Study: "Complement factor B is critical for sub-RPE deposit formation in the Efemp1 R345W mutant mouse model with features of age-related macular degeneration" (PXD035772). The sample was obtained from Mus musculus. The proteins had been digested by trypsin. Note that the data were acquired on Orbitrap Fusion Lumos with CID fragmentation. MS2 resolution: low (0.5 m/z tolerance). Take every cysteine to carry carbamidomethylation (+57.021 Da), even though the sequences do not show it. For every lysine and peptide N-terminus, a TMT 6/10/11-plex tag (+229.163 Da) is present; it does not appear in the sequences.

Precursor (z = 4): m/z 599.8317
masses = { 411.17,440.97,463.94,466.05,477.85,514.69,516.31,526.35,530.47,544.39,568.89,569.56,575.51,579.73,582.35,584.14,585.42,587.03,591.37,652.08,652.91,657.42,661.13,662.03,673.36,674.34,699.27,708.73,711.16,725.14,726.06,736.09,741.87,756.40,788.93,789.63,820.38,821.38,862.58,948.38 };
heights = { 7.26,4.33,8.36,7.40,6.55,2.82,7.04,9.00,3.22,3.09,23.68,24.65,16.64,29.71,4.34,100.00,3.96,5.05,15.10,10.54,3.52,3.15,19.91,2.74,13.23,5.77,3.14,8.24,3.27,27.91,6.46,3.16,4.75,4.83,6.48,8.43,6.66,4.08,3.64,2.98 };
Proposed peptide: VSGALIRPLPSQQM[Oxidation]FDHVR
Confidence in the match: very high, 99%
Mass error: -0.8 ppm
Source protein: Protein disulfide-isomerase TMX3 (Tmx3, Q8BXZ1)
Protein positions: 132-150
Taxon: Mus musculus
Residues whose order the peaks leave open: V1-A4, I6-R7, P8-L9, V18-R19
Peak annotations: 411.17 y3, 526.35 y4, 673.36 y5, 820.38 y6, 948.38 y7, 582.35 y9++, 544.39 b4, 657.42 b5, 463.94 b7++, 568.89 b9++, 661.13 b11++, 725.14 b12++, 708.73 b17+++, 652.08 b11-H2O++, 674.34 y5 M+1, 821.38 y6 M+1